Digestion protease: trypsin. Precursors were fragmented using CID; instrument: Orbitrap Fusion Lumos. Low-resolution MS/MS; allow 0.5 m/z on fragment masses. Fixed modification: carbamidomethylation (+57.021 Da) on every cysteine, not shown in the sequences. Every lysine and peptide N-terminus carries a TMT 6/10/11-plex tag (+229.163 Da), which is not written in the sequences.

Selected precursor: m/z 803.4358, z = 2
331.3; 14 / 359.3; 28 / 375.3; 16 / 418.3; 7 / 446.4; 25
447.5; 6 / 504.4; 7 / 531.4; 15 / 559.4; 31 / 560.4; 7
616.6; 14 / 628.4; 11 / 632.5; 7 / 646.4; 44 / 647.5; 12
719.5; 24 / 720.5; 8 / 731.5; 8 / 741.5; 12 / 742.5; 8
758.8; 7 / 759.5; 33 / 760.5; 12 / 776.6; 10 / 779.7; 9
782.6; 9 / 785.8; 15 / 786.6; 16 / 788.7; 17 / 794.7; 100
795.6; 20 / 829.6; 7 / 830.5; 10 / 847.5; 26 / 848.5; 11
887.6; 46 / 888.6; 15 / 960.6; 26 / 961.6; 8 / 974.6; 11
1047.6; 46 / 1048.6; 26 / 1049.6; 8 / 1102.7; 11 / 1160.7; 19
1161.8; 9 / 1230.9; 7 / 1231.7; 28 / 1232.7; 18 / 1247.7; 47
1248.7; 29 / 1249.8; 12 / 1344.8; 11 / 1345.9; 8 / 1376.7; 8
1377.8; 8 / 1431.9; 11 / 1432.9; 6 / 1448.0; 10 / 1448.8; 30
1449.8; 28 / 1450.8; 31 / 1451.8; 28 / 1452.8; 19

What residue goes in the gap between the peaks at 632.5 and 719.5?
The difference is 87.0, which corresponds to serine (S), residue mass 87.0.

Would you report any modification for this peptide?
No, none to report.

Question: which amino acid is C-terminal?
Arginine (R)

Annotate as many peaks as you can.
a1	331.3
b1	359.3
y3	375.3
a2	418.3
b2	446.4
b2 isotope	447.5
y4	504.4
a3	531.4
b3	559.4
b3 isotope	560.4
b4-H2O	628.4
y5	632.5
b4	646.4
b4 isotope	647.5
y6	719.5
y6 isotope	720.5
a5	731.5
b5-H2O	741.5
b5	759.5
b5 isotope	760.5
parent-H2O(2+)	794.7
y7-H2O	829.6
y7-NH3	830.5
y7	847.5
y7 isotope	848.5
b6	887.6
b6 isotope	888.6
y8	960.6
y8 isotope	961.6
b7	974.6
y9	1047.6
y9 isotope	1048.6
b8	1102.7
y10	1160.7
y10 isotope	1161.8
b9	1231.7
b9 isotope	1232.7
y11	1247.7
y11 isotope	1248.7
b10	1344.8
b10 isotope	1345.9
b11	1431.9
b11 isotope	1432.9

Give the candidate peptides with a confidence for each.
ESLSIQSQELSR
Probability correct: 99%

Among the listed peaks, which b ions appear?
b1, b2, b3, b4, b5, b6, b7, b8, b9, b10 and b11.

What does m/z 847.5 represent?
Peak at m/z 847.5, assigned y7: the last 7 residues (QSQELSR), charge 1+.